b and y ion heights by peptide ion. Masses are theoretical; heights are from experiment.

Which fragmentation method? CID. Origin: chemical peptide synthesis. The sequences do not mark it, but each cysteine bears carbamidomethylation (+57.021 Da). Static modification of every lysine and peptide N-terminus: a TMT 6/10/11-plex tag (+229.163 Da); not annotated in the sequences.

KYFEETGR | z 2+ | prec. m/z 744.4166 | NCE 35
m/z=232.140; i=2; ann=y2
m/z=333.188; i=65; ann=y3
m/z=462.231; i=61; ann=y4
m/z=513.805; i=19; ann=b4^2+
m/z=578.326; i=27; ann=b5^2+
m/z=587.428; i=45; ann=b1
m/z=591.273; i=13; ann=y5
m/z=628.850; i=32; ann=b6^2+
m/z=657.361; i=59; ann=b7^2+
m/z=738.342; i=12; ann=y6
m/z=750.491; i=8; ann=b2
m/z=897.560; i=11; ann=b3
m/z=901.405; i=37; ann=y7
m/z=1026.602; i=74; ann=b4
m/z=1155.645; i=100; ann=b5
m/z=1256.693; i=8; ann=b6
m/z=1313.714; i=35; ann=b7

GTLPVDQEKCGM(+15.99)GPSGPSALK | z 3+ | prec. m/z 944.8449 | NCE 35
m/z=501.323; i=2; ann=b3
m/z=713.919; i=1; ann=b9^2+
m/z=744.482; i=1; ann=y5
m/z=793.934; i=1; ann=b10^2+
m/z=801.503; i=1; ann=y6
m/z=812.472; i=6; ann=b6
m/z=882.481; i=1; ann=y13^2+
m/z=895.963; i=2; ann=b12^2+
m/z=924.473; i=100; ann=b13^2+
m/z=985.588; i=1; ann=y8
m/z=1011.032; i=6; ann=y15^2+
m/z=1042.609; i=2; ann=y9
m/z=1069.573; i=1; ann=b8
m/z=1166.606; i=3; ann=y18^2+
m/z=1229.130; i=1; ann=b20^2+

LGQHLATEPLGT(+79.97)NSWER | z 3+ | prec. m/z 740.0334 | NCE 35
m/z=304.162; i=2; ann=y2
m/z=333.200; i=22; ann=b4^2+
m/z=343.254; i=23; ann=b1
m/z=389.742; i=33; ann=b5^2+
m/z=400.276; i=4; ann=b2
m/z=425.261; i=38; ann=b6^2+
m/z=465.179; i=16; ann=y7^2+
m/z=475.785; i=13; ann=b7^2+
m/z=490.241; i=24; ann=y3
m/z=521.721; i=15; ann=y8^2+
m/z=528.334; i=26; ann=b3
m/z=540.306; i=41; ann=b8^2+
m/z=570.248; i=45; ann=y9^2+
m/z=577.273; i=6; ann=y4
m/z=588.832; i=16; ann=b9^2+
m/z=634.769; i=5; ann=y10^2+
m/z=645.374; i=100; ann=b10^2+
m/z=665.393; i=28; ann=b4
m/z=673.885; i=10; ann=b11^2+
m/z=685.293; i=8; ann=y11^2+
m/z=691.316; i=33; ann=y5
m/z=764.392; i=4; ann=b12^2+
m/z=777.353; i=4; ann=y13^2+
m/z=778.477; i=12; ann=b5
m/z=821.414; i=7; ann=b13^2+
m/z=845.883; i=6; ann=y14^2+
m/z=849.514; i=8; ann=b6
m/z=864.930; i=35; ann=b14^2+
m/z=872.330; i=6; ann=y6
m/z=909.912; i=6; ann=y15^2+
m/z=929.351; i=22; ann=y7
m/z=938.423; i=2; ann=y16^2+
m/z=950.562; i=9; ann=b7
m/z=1022.491; i=21; ann=b16^2+
m/z=1042.435; i=11; ann=y8
m/z=1079.605; i=23; ann=b8
m/z=1139.488; i=41; ann=y9
m/z=1176.657; i=2; ann=b9
m/z=1268.531; i=2; ann=y10
m/z=1289.741; i=1; ann=b10
m/z=1369.578; i=6; ann=y11
m/z=1440.615; i=5; ann=y12

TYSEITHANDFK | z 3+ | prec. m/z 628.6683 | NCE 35
m/z=331.218; i=2; ann=b1
m/z=376.276; i=21; ann=y1
m/z=480.759; i=34; ann=y6^2+
m/z=494.281; i=4; ann=b2
m/z=523.344; i=85; ann=y2
m/z=531.277; i=96; ann=b7^2+
m/z=566.795; i=55; ann=b8^2+
m/z=581.313; i=8; ann=b3
m/z=587.825; i=21; ann=y8^2+
m/z=638.371; i=24; ann=y3
m/z=652.346; i=2; ann=y9^2+
m/z=681.330; i=81; ann=b10^2+
m/z=695.862; i=2; ann=y10^2+
m/z=710.356; i=33; ann=b4
m/z=752.414; i=88; ann=y4
m/z=754.865; i=16; ann=b11^2+
m/z=777.393; i=3; ann=y11^2+
m/z=823.440; i=100; ann=b5
m/z=924.488; i=69; ann=b6
m/z=960.510; i=5; ann=y6
m/z=1061.547; i=4; ann=b7

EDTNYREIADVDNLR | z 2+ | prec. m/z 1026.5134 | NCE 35
m/z=359.213; i=3; ann=b1
m/z=402.246; i=50; ann=y3
m/z=474.240; i=16; ann=b2
m/z=517.273; i=4; ann=y4
m/z=575.287; i=3; ann=b3
m/z=600.820; i=1; ann=y10^2+
m/z=616.341; i=93; ann=y5
m/z=661.333; i=1; ann=b9^2+
m/z=689.330; i=5; ann=b4
m/z=718.846; i=14; ann=b10^2+
m/z=731.368; i=6; ann=y6
m/z=739.373; i=3; ann=y12^2+
m/z=768.381; i=5; ann=b11^2+
m/z=789.897; i=80; ann=y13^2+
m/z=802.405; i=3; ann=y7
m/z=825.894; i=15; ann=b12^2+
m/z=847.411; i=40; ann=y14^2+
m/z=852.394; i=3; ann=b5
m/z=882.916; i=7; ann=b13^2+
m/z=915.489; i=9; ann=y8
m/z=939.458; i=10; ann=b14^2+
m/z=1008.495; i=38; ann=b6
m/z=1044.532; i=8; ann=y9
m/z=1137.537; i=5; ann=b7
m/z=1250.621; i=3; ann=b8
m/z=1321.659; i=5; ann=b9
m/z=1363.696; i=3; ann=y11
m/z=1436.686; i=100; ann=b10
m/z=1535.754; i=3; ann=b11
m/z=1578.787; i=10; ann=y13
m/z=1650.781; i=43; ann=b12
m/z=1693.814; i=1; ann=y14
m/z=1764.824; i=3; ann=b13
m/z=1877.908; i=7; ann=b14

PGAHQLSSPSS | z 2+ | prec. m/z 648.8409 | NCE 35
m/z=290.135; i=61; ann=y3
m/z=360.703; i=41; ann=b5^2+
m/z=377.167; i=20; ann=y4
m/z=384.244; i=4; ann=b2
m/z=417.245; i=45; ann=b6^2+
m/z=421.704; i=1; ann=y8^2+
m/z=455.282; i=7; ann=b3
m/z=460.761; i=23; ann=b7^2+
m/z=464.199; i=7; ann=y5
m/z=504.277; i=32; ann=b8^2+
m/z=552.804; i=19; ann=b9^2+
m/z=577.283; i=12; ann=y6
m/z=592.340; i=36; ann=b4
m/z=596.320; i=73; ann=b10^2+
m/z=705.341; i=9; ann=y7
m/z=720.399; i=36; ann=b5
m/z=833.483; i=50; ann=b6
m/z=842.400; i=7; ann=y8
m/z=913.437; i=1; ann=y9
m/z=920.515; i=36; ann=b7
m/z=1007.547; i=100; ann=b8